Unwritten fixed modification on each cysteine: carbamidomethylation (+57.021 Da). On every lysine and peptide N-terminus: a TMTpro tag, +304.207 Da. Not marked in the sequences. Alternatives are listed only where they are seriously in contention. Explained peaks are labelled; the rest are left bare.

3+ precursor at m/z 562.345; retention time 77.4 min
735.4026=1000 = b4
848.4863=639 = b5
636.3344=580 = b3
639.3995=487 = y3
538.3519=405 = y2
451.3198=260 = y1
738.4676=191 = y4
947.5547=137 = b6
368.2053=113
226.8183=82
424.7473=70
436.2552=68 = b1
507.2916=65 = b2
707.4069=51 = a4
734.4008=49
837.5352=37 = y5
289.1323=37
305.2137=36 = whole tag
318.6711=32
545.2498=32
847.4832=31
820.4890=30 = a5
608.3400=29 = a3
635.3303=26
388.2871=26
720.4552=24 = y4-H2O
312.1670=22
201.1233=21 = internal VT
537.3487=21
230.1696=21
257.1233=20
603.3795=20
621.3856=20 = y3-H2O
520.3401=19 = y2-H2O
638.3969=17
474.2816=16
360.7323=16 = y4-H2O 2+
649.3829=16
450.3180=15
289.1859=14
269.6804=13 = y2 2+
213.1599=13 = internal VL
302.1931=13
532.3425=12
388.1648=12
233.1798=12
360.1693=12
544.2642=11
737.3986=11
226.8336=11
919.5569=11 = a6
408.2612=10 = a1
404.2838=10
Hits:
  MAEVLVVTSK 99%
Elemental formula: C63[13C]14H135N13[15N]4O21S
Cleavages seen: 9 of 9
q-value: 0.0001
Protein's organism: Bdellovibrio bacteriovorus
Measured neutral mass: 1684.013 Da
Stretches of unproven order: none

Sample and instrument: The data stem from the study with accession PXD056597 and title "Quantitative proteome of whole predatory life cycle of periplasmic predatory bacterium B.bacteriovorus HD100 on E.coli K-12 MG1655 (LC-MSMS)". This sample is of Bdellovibrio bacteriovorus HD100 origin. Conditions of this sample: strain: HD100 and K-12 MG1655; material: cell pellet; genotype: wild type; medium: Ca/HEPES buffer. Digestion of the proteins employed trypsin. Instrument for these spectra: Orbitrap Fusion Lumos.